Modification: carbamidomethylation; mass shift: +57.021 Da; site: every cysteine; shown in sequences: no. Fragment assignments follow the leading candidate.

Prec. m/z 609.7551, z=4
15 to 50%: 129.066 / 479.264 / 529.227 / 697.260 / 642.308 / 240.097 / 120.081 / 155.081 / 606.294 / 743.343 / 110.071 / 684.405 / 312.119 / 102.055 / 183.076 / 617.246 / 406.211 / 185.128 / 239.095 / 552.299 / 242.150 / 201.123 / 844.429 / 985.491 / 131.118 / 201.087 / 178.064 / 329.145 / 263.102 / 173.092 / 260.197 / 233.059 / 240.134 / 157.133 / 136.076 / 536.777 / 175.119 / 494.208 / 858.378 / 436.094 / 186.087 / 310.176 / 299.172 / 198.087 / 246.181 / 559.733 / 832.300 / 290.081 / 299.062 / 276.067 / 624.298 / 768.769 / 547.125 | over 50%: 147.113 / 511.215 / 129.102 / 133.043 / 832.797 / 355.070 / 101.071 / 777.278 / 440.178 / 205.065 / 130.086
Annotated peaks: 147.11 = y1 +K, 246.18 = y2 +V, 406.21 = y3 +C, 606.29 = y5 +AE, 743.34 = y6 +H, 858.38 = y7 +D, 494.21 = y8^2+ +E, 559.73 = y9^2+ +M, 617.25 = y10^2+ +D, 697.26 = y11^2+ +C, 777.28 = y12^2+ +C, 201.09 = b2 +EA, 529.23 = b5 +EQA, 642.31 = b6 +L, 129.10 = y1-H2O, 130.09 = y1-NH3, 768.77 = y12-NH3^2+, 832.30 = y13-H2O^2+, 832.80 = y13-NH3^2+, 183.08 = b2-H2O, 312.12 = b3-H2O, 440.18 = b4-H2O, 511.22 = b5-H2O, 624.30 = b6-H2O, 102.06 = a1, 173.09 = a2, 157.13 = int. AL-CO, 185.13 = int. AL, 242.15 = int. LQ, 276.07 = int. CD, 290.08 = int. EC, 329.15 = int. AEQ, 436.09 = int. CCD, 101.07 = immonium Q, 110.07 = immonium H, 133.04 = immonium C(cam)
Interpretation: EAEQALLQCCDMEDHAECVK - 0.99
Modifications: only the fixed ones | Chemical formula: C96H154N28O38S4 | Error: +2.1 ppm | Explained intensity: 62% | Backbone bonds with an ion: 14 of 19 | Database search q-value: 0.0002 | Residues the ladder does not order: E1-A2, E3-A5, L7-Q8, A16-E17

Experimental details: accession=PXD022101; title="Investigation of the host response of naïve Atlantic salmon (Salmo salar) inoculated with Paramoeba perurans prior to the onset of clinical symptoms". The sample was prepared from Salmo salar. Sample conditions: material: blood serum. Protein digestion was performed with trypsin. Mass spectrometer: Q Exactive. Fragmentation method: HCD.